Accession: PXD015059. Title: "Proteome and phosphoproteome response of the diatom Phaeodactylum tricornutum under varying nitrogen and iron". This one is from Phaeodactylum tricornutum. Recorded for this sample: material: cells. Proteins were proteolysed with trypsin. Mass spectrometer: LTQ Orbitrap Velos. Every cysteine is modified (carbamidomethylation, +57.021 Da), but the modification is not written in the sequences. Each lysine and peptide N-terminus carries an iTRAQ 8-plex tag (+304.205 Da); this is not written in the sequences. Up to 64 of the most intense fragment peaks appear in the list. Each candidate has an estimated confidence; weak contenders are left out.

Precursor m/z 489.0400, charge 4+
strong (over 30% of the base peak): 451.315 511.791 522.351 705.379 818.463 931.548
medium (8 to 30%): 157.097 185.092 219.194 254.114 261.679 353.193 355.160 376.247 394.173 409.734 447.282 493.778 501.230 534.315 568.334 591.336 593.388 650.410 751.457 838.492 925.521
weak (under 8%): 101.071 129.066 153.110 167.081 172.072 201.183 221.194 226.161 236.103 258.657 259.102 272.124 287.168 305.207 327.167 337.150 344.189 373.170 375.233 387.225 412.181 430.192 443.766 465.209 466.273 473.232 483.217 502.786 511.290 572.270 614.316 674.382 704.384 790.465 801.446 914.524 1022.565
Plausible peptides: {"AASGNIIPSSTGAAK": "good"}
Calculated mass: 1952.1152 Da; Error: +8.0 ppm; Protein match: Glyceraldehyde-3-phosphate dehydrogenase (GapC1, Q9M7R4); Location: 240-254; Species: Phaeodactylum tricornutum; Precursor neutral mass: 1952.131 Da
Annotated peaks: y1 451.32, y1++ 226.16, y2 522.35, y2++ 261.68, y3 593.39, y4 650.41, y5 751.46, y6 838.49, y7 925.52, y8 1022.57, y8++ 511.79, y9++ 568.33, b1 376.25, b2 447.28, b3 534.32, b4 591.34, b5 705.38, b6 818.46, b7 931.55, y8-H2O++ 502.79, b7-NH3 914.52, a6 790.47, int. GA-CO 101.07, int. GA 129.07, int. PS-CO 157.10, int. PS-H2O 167.08, int. GN 172.07, int. PS 185.09, int. PSS-H2O 254.11, int. SGN 259.10, int. PSS 272.12, int. PSST 373.17, int. PSSTG 430.19, int. PSSTGA 501.23